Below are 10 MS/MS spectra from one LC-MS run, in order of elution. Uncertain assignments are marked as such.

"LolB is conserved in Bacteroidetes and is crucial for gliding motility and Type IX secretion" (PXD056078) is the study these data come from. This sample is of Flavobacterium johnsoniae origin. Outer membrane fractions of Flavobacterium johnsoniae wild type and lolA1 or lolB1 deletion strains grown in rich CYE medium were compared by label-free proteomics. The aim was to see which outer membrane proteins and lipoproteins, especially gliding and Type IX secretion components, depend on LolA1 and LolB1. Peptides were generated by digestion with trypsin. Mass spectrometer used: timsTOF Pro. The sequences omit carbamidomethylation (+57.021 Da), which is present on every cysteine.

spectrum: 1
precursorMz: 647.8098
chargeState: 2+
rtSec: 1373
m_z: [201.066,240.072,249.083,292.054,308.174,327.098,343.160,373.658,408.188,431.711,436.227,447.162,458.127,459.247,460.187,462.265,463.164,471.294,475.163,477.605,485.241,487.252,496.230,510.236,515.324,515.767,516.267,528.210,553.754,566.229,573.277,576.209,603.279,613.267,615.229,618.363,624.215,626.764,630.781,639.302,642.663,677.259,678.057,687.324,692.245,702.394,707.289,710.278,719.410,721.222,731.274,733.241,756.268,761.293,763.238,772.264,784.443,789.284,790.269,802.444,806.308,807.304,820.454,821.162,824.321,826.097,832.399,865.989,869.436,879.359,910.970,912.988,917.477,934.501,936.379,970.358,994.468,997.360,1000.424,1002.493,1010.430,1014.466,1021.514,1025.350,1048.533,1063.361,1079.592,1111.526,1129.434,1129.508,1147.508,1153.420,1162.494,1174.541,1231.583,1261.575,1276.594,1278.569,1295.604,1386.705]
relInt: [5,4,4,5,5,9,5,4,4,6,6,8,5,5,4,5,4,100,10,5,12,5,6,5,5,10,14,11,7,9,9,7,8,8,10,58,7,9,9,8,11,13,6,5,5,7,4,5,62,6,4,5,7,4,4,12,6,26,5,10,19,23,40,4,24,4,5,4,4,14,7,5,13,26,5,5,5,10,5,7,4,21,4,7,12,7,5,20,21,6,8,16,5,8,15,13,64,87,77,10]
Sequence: MDNNTTFPVQK
Conf.: confident, 99%
Next best: -
Matched intensity: 37%
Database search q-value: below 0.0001
Annotated peaks:
  459.247 y8-NH3++
  471.294 y4
  475.163 b4
  515.767 y9-H2O++
  516.267 y9-NH3++
  573.277 y10-H2O++
  576.209 b5
  618.363 y5
  639.302 prec-NH3++
  677.259 b6
  719.410 y6
  802.444 y7-H2O
  806.308 b7-H2O
  807.304 b7-NH3
  820.454 y7
  824.321 b7
  917.477 y8-NH3
  934.501 y8
  1048.533 y9

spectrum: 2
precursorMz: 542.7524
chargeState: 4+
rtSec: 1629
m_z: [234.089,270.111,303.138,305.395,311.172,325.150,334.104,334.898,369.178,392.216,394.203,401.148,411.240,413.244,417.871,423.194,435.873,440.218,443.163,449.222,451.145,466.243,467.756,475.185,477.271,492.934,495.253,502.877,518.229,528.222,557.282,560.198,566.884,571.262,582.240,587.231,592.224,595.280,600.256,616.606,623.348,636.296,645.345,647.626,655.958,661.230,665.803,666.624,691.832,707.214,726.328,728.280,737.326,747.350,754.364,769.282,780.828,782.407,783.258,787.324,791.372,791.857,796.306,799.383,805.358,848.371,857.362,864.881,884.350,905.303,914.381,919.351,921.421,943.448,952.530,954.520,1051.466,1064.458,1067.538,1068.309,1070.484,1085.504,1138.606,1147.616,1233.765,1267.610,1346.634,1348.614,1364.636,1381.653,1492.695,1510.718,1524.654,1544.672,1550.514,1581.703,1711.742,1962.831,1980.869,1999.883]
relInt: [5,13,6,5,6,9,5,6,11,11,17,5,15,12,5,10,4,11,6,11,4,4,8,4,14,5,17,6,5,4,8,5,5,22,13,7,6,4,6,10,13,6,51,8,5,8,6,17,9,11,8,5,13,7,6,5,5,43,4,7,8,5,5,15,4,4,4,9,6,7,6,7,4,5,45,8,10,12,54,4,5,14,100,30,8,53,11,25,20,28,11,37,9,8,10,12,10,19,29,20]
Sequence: AVGPDMSENEADGIHAYVHR
Conf.: confident, 99%
Next best: -
Matched intensity: 44%
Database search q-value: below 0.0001
Protein: Xaa-Pro aminopeptidase (SAMN05444388_103261, A0A1M5KY96)
Taxon: Flavobacterium johnsoniae
Annotated peaks:
  270.111 internal GPD
  334.104 internal DMS
  369.178 internal VGPD
  401.148 internal GPDM
  411.240 y3
  440.218 b5
  557.282 y4-NH3
  560.198 internal PDMSE
  571.262 b6
  645.345 y5
  647.626 y17+++
  666.624 y18+++
  747.350 y13-NH3++
  782.407 y6
  787.324 b8
  799.383 y14++
  864.881 y15++
  884.350 b9-NH3
  952.530 y8
  1067.538 y9
  1267.610 y11
  1364.636 y12-NH3
  1381.653 y12
  1492.695 y13-H2O
  1510.718 y13
  1711.742 y15-NH3
  1980.869 y18-NH3

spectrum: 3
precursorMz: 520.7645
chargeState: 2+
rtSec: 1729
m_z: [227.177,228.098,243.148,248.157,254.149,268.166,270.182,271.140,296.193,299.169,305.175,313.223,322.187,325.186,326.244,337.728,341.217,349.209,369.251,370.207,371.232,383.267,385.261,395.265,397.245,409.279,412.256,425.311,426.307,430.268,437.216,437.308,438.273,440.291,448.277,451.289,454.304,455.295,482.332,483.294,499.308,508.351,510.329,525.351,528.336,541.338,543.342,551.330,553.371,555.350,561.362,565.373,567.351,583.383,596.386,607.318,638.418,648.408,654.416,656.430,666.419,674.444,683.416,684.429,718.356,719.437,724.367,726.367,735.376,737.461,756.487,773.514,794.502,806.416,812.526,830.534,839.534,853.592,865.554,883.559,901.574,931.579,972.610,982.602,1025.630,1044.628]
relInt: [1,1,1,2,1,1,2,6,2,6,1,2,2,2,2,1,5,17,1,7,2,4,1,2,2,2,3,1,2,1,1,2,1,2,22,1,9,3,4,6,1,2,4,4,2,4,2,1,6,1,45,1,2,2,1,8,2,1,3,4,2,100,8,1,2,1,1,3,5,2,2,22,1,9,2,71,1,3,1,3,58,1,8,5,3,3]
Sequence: AYAQGLDFR
Conf.: fairly confident, 90%
Next best: -
Matched intensity: 5%
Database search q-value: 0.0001
Annotated peaks:
  322.187 y2
  437.216 y3
  607.318 y5
  718.356 y6-NH3
  735.376 y6
  806.416 y7

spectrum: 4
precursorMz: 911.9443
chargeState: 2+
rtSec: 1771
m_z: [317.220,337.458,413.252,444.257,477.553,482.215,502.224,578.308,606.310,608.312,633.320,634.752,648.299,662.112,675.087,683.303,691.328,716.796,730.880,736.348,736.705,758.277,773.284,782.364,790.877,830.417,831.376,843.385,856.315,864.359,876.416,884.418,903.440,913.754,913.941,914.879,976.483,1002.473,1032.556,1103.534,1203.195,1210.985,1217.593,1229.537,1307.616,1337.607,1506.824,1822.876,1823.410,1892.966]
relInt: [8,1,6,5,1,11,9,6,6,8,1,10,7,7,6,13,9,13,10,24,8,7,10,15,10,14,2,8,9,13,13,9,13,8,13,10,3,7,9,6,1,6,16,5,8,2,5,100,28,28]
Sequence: LESIYNQDQVSDIGNK
Conf.: fairly confident, 90%
Next best: -
Matched intensity: 34%
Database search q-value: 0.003
Annotated peaks:
  413.252 y4-H2O
  606.310 b5
  633.320 y6
  782.364 y14-NH3++
  790.877 y14++
  830.417 b7-H2O
  831.376 b7-NH3
  903.440 prec-NH3++
  1103.534 y10
  1217.593 y11
  1822.876 prec

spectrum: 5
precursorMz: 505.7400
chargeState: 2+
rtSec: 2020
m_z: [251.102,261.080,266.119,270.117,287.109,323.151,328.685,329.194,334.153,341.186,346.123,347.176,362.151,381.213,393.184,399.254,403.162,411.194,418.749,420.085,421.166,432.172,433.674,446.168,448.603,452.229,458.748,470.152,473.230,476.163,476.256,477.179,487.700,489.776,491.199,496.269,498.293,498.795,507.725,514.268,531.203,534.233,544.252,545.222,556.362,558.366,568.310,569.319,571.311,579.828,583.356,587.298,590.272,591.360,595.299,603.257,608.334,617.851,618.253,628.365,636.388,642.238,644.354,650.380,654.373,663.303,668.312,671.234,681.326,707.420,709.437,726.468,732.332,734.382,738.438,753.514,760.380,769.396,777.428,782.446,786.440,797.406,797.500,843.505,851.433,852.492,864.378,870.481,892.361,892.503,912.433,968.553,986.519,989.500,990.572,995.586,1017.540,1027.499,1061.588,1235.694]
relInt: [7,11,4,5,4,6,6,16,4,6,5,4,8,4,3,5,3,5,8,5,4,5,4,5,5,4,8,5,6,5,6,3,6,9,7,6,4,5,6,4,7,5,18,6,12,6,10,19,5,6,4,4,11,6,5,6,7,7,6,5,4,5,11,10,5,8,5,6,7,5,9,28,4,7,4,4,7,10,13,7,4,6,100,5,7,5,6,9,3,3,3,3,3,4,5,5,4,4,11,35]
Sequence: YSWPAQMK
Conf.: leaning, 75%
Next best: -
Annotated peaks:
  251.102 b2
  534.233 b4
  760.380 y6
  864.378 b7

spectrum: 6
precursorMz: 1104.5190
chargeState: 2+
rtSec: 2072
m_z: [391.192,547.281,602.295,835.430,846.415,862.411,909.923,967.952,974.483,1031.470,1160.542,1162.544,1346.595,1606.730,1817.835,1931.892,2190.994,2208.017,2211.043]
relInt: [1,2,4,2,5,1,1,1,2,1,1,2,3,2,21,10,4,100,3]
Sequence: IYNPNPYWGEQPAMSANQK
Conf.: fairly confident, 90%
Next best: -
Matched intensity: 92%
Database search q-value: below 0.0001
Protein: Outer membrane protein beta-barrel domain-containing protein (Fjoh_2498, A5FGZ4)
Taxon: Flavobacterium johnsoniae
Annotated peaks:
  391.192 b3
  547.281 y5
  602.295 b5
  846.415 y8
  862.411 b7
  974.483 y9
  1031.470 b8-NH3
  1160.542 y11
  1346.595 y12
  1606.730 y14
  1817.835 y16
  1931.892 y17
  2208.017 prec

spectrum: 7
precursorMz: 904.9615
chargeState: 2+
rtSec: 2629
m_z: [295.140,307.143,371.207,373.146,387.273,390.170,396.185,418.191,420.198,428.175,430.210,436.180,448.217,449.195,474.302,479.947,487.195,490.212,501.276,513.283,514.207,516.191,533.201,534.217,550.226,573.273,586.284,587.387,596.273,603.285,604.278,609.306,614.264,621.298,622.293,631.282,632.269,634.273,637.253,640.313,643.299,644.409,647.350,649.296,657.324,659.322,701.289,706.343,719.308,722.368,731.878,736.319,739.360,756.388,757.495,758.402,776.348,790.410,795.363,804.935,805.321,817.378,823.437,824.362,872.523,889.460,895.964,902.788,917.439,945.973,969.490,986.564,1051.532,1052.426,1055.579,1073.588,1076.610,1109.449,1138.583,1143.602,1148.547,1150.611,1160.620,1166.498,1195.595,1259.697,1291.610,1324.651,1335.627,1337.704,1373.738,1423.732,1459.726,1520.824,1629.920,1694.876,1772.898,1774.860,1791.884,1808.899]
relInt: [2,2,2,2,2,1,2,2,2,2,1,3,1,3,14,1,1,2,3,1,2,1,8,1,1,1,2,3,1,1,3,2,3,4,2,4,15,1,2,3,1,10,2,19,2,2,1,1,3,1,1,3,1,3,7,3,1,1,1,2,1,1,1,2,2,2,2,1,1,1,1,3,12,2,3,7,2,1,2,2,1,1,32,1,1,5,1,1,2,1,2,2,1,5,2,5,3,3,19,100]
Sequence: GGSSFNVSSNDLGISVLR
Conf.: confident, 99%
Next best: -
Matched intensity: 40%
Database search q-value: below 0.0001
Protein: Outer membrane receptor proteins, mostly Fe transport (SAMN05444388_101457, A0A1M5GKQ4)
Taxon: Flavobacterium johnsoniae
Annotated peaks:
  387.273 y3
  436.180 b5
  448.217 internal SFNV
  474.302 y4
  533.201 b6-NH3
  550.226 b6
  587.387 y5
  621.298 a7
  631.282 b7-H2O
  632.269 b7-NH3
  644.409 y6
  649.296 b7
  719.308 b8-NH3
  736.319 b8
  757.495 y7
  872.523 y8
  895.964 prec-H2O++
  986.564 y9
  1052.426 b11
  1055.579 y10-H2O
  1073.588 y10
  1143.602 y11-NH3
  1160.620 y11
  1259.697 y12
  1335.627 b14
  1373.738 y13
  1520.824 y14
  1694.876 y16

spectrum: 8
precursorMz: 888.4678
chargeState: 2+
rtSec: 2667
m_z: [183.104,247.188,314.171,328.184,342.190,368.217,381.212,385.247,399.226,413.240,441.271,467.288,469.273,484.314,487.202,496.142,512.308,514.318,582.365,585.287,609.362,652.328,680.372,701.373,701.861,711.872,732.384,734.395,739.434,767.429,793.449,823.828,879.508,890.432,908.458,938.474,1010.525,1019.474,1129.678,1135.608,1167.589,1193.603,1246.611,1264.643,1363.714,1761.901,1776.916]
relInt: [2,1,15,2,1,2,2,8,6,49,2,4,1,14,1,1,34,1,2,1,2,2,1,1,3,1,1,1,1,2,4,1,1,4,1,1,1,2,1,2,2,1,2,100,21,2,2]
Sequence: AIEVVPGTTDLGFTEVK
Conf.: fairly confident, 90%
Next best: -
Matched intensity: 83%
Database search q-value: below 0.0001
Protein: Efflux transporter, RND family, MFP subunit (Fjoh_3345, A5FEL1)
Taxon: Flavobacterium johnsoniae
Annotated peaks:
  314.171 b3
  328.184 internal EVV
  385.247 a4
  413.240 b4
  441.271 internal IEVV
  484.314 a5
  512.308 b5
  585.287 internal PGTTDL
  609.362 b6
  739.434 a8
  767.429 b8
  793.449 y7
  1135.608 b12-H2O
  1167.589 y11
  1264.643 y12
  1363.714 y13

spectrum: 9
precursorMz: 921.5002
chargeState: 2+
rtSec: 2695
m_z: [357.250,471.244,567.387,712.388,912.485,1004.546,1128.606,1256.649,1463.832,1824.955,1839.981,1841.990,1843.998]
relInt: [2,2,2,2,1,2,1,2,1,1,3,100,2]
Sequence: HLDDRNTFYLPIPLK
Conf.: tentative, 60%
Next best: -
Annotated peaks:
  357.250 y3
  567.387 y5
  912.485 prec-H2O++
  1841.990 prec

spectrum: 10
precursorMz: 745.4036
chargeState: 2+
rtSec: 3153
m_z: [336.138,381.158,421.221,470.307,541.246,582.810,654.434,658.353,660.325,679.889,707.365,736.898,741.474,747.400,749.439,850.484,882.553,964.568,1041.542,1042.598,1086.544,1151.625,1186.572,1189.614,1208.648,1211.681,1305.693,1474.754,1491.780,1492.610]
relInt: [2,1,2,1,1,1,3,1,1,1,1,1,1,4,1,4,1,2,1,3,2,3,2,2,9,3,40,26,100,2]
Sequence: MFGICNLAIVPVR
Conf.: fairly confident, 90%
Next best: -
Matched intensity: 5%
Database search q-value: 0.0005
Protein: SH3 domain-containing protein (SAMN05444388_102141, A0A1M6XPC8)
Taxon: Flavobacterium johnsoniae
Annotated peaks:
  336.138 b3
  470.307 y4
  654.434 y6
  679.889 y12++
  736.898 prec-NH3++
  1211.681 y11
Probable second peptide in the scan: WPGGMLTNFVTIR, 2+, precursor 746.39. Ions: y7 850.484, y10 1151.625, y11 1208.648, y12 1305.693